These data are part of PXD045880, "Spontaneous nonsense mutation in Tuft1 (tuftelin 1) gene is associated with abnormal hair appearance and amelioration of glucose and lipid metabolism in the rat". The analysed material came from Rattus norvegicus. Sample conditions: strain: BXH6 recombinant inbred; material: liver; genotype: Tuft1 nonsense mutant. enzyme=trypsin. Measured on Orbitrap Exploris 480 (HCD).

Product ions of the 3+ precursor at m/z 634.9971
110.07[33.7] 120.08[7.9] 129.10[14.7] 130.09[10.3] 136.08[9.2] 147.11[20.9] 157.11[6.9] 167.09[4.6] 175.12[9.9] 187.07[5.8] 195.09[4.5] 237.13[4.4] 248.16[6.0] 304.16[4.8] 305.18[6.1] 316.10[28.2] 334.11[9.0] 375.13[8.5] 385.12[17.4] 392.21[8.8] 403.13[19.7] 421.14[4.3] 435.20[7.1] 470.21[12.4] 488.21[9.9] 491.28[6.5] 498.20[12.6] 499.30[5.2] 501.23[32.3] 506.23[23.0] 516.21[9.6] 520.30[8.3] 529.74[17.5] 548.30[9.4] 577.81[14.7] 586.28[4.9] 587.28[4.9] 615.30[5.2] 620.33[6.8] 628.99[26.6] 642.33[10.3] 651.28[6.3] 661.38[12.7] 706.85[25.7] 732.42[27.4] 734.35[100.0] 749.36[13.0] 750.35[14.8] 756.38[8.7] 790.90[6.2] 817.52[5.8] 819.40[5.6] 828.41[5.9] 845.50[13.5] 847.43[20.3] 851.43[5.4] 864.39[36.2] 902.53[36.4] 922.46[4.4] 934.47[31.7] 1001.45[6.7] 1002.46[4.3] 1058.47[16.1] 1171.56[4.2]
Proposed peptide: RPFFIALGHDEEVSGTK
Match confidence: 99%
Modifications: none | Precursor error: +3.1 ppm | Share of listed intensity explained: 54% | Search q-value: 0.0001 | Source protein: N-fatty-acyl-amino acid synthase/hydrolase PM20D1 (Pm20d1, A6IC31) | Position in protein: 181-197 | Species: Rattus norvegicus
Explained peaks: {"H immonium": 110.07, "F immonium": 120.08, "y1-H2O": 129.10, "y1-NH3": 130.09, "y1": 147.11, "internal-GH-CO": 167.09, "internal-GH": 195.09, "b2-NH3": 237.13, "y2": 248.16, "y3": 305.18, "y4": 392.21, "y5": 491.28, "y9^2+": 501.23, "b9^2+": 520.30, "y10^2+": 529.74, "b4": 548.30, "b10^2+": 577.81, "y11^2+": 586.28, "y6": 620.33, "prec-H2O^3+": 628.99, "b11^2+": 642.33, "b5": 661.38, "b12^2+": 706.85, "b6": 732.42, "y7": 749.36, "b13^2+": 756.38, "b14-H2O^2+": 790.90, "b15-H2O^2+": 819.40, "b15^2+": 828.41, "b7": 845.50, "y8": 864.39, "b8": 902.53, "y9": 1001.45, "y10": 1058.47, "y11": 1171.56}